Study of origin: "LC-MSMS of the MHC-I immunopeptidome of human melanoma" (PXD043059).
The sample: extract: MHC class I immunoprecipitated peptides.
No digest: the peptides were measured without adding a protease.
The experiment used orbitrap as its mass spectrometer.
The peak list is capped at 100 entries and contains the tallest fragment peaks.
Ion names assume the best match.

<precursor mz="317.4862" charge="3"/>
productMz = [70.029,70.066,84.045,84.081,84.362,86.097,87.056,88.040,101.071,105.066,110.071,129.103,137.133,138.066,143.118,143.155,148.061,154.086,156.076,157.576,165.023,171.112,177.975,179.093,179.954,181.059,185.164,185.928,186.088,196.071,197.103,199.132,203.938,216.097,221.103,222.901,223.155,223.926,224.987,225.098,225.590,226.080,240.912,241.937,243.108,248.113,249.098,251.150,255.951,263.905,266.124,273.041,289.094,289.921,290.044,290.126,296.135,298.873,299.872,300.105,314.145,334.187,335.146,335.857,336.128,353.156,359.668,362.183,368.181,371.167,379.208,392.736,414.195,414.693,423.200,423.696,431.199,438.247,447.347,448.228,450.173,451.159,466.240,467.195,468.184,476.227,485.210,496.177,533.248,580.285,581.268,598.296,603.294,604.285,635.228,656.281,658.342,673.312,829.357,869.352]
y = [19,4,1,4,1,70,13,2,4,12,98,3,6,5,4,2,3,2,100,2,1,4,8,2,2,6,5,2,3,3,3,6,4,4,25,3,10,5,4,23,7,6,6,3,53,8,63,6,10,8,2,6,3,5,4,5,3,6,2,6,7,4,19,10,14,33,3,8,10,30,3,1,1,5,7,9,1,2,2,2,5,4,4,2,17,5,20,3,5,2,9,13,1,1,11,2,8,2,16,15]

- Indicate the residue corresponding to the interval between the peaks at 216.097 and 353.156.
  Observed 137.059, residue mass 137.059, matched to histidine (H).

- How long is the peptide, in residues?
  9 amino acid residues.

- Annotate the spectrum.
  156.076 y1, 243.108 y2, 314.145 y3, 157.576 y3++, 371.167 y4, 186.088 y4++, 485.210 y5, 598.296 y6, 368.181 y7++, 216.097 b2, 353.156 b3, 466.240 b4, 580.285 b5, 138.066 y1-H2O, 225.098 y2-H2O, 296.135 y3-H2O, 467.195 y5-H2O, 468.184 y5-NH3, 581.268 y6-NH3, 359.668 y7-NH3++, 423.200 y8-H2O++, 423.696 y8-NH3++, 335.146 b3-H2O, 336.128 b3-NH3, 448.228 b4-H2O, 438.247 a4, 223.155 internal HI-CO, 251.150 internal HI, 266.124 internal QH, 379.208 internal QHI, 84.045 imm(Q-NH3), 86.097 imm(L/I), 87.056 imm(N), 101.071 imm(Q), 110.071 imm(H)

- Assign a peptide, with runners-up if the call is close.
  SQHINGASH, probability 0.99

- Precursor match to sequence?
  The calculated m/z comes out at 317.4861, for an error of +0.2 ppm.

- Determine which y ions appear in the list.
  y1, y2, y3, y4, y5, y6 and y7.

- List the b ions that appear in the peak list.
  b2, b3, b4 and b5.

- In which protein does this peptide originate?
  Matrin-3 (MATR3, P43243), residues 307 to 315.